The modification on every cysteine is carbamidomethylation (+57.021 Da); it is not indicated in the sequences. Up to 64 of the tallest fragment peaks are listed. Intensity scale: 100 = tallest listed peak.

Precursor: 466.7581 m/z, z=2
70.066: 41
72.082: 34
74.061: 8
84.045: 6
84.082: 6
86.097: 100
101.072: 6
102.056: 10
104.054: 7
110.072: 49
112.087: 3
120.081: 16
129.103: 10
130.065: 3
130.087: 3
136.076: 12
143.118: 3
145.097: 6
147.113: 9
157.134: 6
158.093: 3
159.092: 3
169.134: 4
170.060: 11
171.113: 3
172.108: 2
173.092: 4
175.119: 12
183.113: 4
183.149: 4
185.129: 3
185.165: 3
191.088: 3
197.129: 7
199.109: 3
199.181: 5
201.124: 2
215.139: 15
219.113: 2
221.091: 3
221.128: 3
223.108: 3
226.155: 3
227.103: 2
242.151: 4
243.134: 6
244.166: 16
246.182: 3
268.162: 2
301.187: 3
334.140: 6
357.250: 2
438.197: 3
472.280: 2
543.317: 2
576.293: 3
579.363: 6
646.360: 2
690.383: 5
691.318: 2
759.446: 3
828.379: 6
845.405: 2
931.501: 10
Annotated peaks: {"y1": 147.113, "y2": 244.166, "y3": 357.250, "y4": 472.280, "y5": 543.317, "y6": 690.383, "b2": 243.134, "y1-H2O": 129.103, "y1-NH3": 130.087, "y2-H2O": 226.155, "a2": 215.139, "FA internal": 219.113, "FAD internal": 334.140, "immonium P": 70.066, "immonium E-H2O": 84.045, "immonium K-NH3": 84.082, "immonium L/I": 86.097, "immonium E": 102.056, "immonium F": 120.081}
Peptide: LEFADLPK (prob. 99%)
Modifications: none
Elemental formula: C44H69N9O13
Monoisotopic mass: 931.5015 Da
Error: +0.2 ppm
Explained intensity: 49%
Bond coverage: 6 of 7
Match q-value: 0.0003
Protein: Acetyl-coenzyme A synthetase (acsA1, A0ABY3YVV4)
Species: Streptomyces rimosus
Measured neutral mass: 931.502 Da
Order not fixed by the main ion series: L1-E2

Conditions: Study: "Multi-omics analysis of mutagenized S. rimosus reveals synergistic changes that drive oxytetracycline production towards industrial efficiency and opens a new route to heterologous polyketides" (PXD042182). Organism of origin: Streptomyces rimosus subsp. rimosus. The proteins underwent trypsin digestion. Recorded on Q Exactive HF. The software merged each recognised isotope cluster into one peak at charge 1.